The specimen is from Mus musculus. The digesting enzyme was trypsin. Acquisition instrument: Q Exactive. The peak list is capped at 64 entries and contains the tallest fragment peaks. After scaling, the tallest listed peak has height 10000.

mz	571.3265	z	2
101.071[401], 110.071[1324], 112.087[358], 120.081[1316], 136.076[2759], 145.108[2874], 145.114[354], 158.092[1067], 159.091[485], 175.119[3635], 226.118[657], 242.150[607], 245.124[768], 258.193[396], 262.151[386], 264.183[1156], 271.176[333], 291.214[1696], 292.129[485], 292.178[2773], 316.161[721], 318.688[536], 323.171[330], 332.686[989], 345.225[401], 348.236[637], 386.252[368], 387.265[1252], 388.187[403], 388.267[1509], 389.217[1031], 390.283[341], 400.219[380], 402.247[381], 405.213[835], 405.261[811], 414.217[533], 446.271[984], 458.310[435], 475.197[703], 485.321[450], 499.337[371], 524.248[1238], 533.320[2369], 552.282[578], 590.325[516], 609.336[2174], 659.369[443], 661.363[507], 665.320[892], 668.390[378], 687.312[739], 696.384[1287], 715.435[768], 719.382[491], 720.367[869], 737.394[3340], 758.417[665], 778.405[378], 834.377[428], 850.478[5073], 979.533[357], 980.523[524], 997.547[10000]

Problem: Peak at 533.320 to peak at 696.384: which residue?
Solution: The separation is 163.064, consistent with tyrosine (Y) at residue mass 163.063.

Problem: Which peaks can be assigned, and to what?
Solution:
imm. Q 101.07
imm. R-NH3 112.09
imm. F 120.08
imm. Y 136.08
intact tag 145.11
y1-NH3 158.09
y1 175.12
internal IQ 242.15
y2-NH3 245.12
y2 262.15
a1 264.18
internal QY 292.13
b1 292.18
y3-NH3 316.16
internal IQY 405.21
b2 405.26
y4 446.27
b3 533.32
y5 609.34
a4 668.39
b4 696.38
y6-H2O 719.38
y6-NH3 720.37
y6 737.39
y7 850.48

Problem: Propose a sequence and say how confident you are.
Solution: (itraq4)-FIQYLASR
Est. probability: 99%
Other candidates: none